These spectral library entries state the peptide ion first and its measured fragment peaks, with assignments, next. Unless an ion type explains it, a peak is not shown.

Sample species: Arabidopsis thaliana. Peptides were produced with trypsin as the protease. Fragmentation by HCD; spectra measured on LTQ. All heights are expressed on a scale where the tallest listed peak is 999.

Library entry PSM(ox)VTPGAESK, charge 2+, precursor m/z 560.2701
(102.06, 139) = Imm-E
(129.10, 639) = y1-H2O
(130.09, 313) = y1-NH3
(147.11, 742) = y1
(157.10, 258) = a2
(173.13, 133) = internal VT-CO
(185.09, 280) = b2
(201.12, 342) = internal VT
(234.14, 420) = y2
(235.07, 170) = internal SM(ox)
(314.12, 191) = b3-H2O
(332.13, 309) = b3
(355.16, 133) = internal PGAE
(403.20, 88) = a4
(431.20, 138) = b4
(514.23, 94) = b5-H2O
(528.27, 257) = parent-CH4SO^2+
(532.24, 116) = b5
(570.29, 84) = y6-H2O
(588.30, 999) = y6
(689.35, 488) = y7
(788.41, 293) = y8
(871.45, 133) = y9-CH4SO
(935.45, 118) = y9
(958.49, 135) = y10-CH4SO
(1022.48, 212) = y10
Assignment confidence: very strong

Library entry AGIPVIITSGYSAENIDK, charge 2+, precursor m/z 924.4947
(129.10, 95) = y1-H2O
(136.08, 140) = Imm-Y
(147.11, 134) = y1
(214.15, 99) = a3
(242.15, 120) = b3
(310.21, 999) = internal IPV
(339.20, 119) = b4
(410.28, 151) = a5
(423.29, 256) = internal IPVI
(438.27, 450) = b5
(489.27, 194) = y4
(523.36, 147) = a6
(551.36, 271) = b6
(618.31, 94) = y5
(689.34, 94) = y6
(746.40, 158) = y14-H2O^2+
(776.38, 174) = y7
(803.93, 117) = y15^2+
(939.44, 92) = y8
(996.46, 287) = y9
(1083.49, 408) = y10
(1184.54, 735) = y11
(1230.66, 88) = b13
(1297.62, 523) = y12
(1410.71, 288) = y13
Assignment confidence: very strong

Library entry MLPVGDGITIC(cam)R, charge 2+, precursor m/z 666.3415
(104.05, 199) = Imm-M
(133.04, 122) = Imm-C(cam)
(175.12, 219) = y1
(217.14, 694) = a2
(245.13, 208) = b2
(254.15, 113) = internal PVG
(369.18, 149) = internal PVGD
(544.28, 902) = y10^2+
(549.28, 252) = y4
(719.39, 366) = y6
(834.42, 96) = y7
(891.43, 999) = y8
(990.50, 275) = y9
(1070.53, 140) = y10-NH3
(1087.55, 468) = y10
Assignment confidence: very strong

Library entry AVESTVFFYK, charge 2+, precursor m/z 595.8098
(102.06, 90) = Imm-E
(120.08, 163) = Imm-F
(129.10, 132) = y1-H2O
(130.09, 71) = y1-NH3
(136.08, 432) = Imm-Y
(143.12, 999) = a2
(147.11, 158) = y1
(171.08, 61) = internal ST-H2O
(171.11, 416) = b2
(189.09, 53) = internal ST
(201.12, 76) = internal TV
(229.12, 42) = internal VE
(300.16, 42) = b3
(310.18, 133) = y2
(369.18, 43) = b4-H2O
(457.24, 124) = y3
(604.31, 156) = y4
(703.38, 54) = y5
(804.43, 60) = y6
(891.46, 124) = y7
(1020.50, 169) = y8
Assignment confidence: very strong